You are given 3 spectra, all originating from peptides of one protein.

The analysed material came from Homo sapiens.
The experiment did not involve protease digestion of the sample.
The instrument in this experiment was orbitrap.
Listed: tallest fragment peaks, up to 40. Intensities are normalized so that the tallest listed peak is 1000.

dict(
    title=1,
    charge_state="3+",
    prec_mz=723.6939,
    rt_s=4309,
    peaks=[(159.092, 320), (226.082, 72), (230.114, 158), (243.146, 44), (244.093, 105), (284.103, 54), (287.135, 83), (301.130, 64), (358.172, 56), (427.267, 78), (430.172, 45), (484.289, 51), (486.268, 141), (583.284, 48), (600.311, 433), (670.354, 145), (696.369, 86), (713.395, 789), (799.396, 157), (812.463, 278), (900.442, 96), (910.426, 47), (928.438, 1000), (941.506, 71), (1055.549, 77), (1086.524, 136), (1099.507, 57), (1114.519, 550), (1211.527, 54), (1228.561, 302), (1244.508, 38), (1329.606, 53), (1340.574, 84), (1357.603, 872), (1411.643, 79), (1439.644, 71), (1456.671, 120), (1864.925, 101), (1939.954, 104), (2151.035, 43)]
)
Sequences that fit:
1) IIRGDDEEWNEVLNKAGPN, 99%
Peak identities: 159.092 imm. W, 226.082 int NE-H2O, 230.114 y2, 243.146 int NK, 244.093 int NE, 287.135 y3, 301.130 int WN, 358.172 y4, 427.267 int LNKA, 430.172 int EWN, 486.268 y5, 583.284 y6-NH3, 600.311 y6, 670.354 b6, 696.369 y7-NH3, 713.395 y7, 799.396 b7, 812.463 y8, 900.442 a8, 910.426 b8-H2O, 928.438 b8, 941.506 y9, 1055.549 y10, 1086.524 a9, 1114.519 b9, 1211.527 b10-NH3, 1228.561 b10, 1329.606 a11, 1340.574 b11-NH3, 1357.603 b11, 1439.644 b12-NH3, 1456.671 b12, 1864.925 b16-H2O, 1939.954 b17

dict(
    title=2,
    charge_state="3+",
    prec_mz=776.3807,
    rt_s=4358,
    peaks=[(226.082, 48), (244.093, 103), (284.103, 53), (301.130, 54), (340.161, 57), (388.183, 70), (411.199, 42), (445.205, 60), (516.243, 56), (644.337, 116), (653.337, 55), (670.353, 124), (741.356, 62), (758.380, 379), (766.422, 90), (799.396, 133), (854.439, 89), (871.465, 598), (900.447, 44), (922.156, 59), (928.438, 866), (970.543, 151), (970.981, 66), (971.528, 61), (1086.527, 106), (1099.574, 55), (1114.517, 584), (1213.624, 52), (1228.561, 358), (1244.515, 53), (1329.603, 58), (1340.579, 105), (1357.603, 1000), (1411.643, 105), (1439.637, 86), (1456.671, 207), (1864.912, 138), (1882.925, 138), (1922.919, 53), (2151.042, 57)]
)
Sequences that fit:
1) IIRGDDEEWNEVLNKAGPNAS, 99%
Peak identities: 226.082 int NE-H2O, 244.093 int NE, 301.130 int WN, 340.161 int AGPN, 388.183 y4, 445.205 y5, 516.243 y6, 644.337 y7, 670.353 b6, 741.356 y8-NH3, 758.380 y8, 799.396 b7, 854.439 y9-NH3, 871.465 y9, 900.447 a8, 928.438 b8, 1086.527 a9, 1099.574 y11, 1114.517 b9, 1213.624 y12, 1228.561 b10, 1329.603 a11, 1340.579 b11-NH3, 1357.603 b11, 1439.637 b12-NH3, 1456.671 b12, 1864.912 b16-H2O, 1882.925 b16, 1922.919 b17-NH3, 2151.042 b19

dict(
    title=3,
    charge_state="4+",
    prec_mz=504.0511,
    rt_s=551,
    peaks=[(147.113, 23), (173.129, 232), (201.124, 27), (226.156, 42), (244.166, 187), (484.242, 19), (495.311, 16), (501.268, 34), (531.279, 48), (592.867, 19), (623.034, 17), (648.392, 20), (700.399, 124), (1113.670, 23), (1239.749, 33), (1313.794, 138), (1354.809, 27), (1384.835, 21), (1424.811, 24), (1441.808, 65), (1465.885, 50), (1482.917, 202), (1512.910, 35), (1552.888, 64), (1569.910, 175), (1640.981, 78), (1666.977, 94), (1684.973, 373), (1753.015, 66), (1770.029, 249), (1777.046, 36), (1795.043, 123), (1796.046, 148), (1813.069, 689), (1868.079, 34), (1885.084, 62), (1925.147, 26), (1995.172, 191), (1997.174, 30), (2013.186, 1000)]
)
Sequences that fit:
1) SLKSDKKRKLEAKQEPK, 99%
Peak identities: 147.113 y1, 173.129 a2, 201.124 b2, 226.156 y2-H2O, 244.166 y2, 484.242 y4-NH3, 501.268 y4, 531.279 b5, 623.034 b16^3, 648.392 b11-H2O^2, 700.399 y6, 1313.794 b11, 1354.809 y11, 1384.835 b12, 1465.885 y12-NH3, 1482.917 y12, 1640.981 b14, 1666.977 y14-H2O, 1684.973 y14, 1753.015 b15-NH3, 1770.029 b15, 1796.046 y15-NH3, 1813.069 y15, 2013.186 precursor

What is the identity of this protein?
RNA cytidine acetyltransferase (NAT10, Q9H0A0).

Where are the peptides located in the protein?
IIRGDDEEWNEVLNKAGPN (964-982), IIRGDDEEWNEVLNKAGPNAS (964-984), SLKSDKKRKLEAKQEPK (987-1003).

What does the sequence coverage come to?
Out of 1025 residues, 38; that is 4%.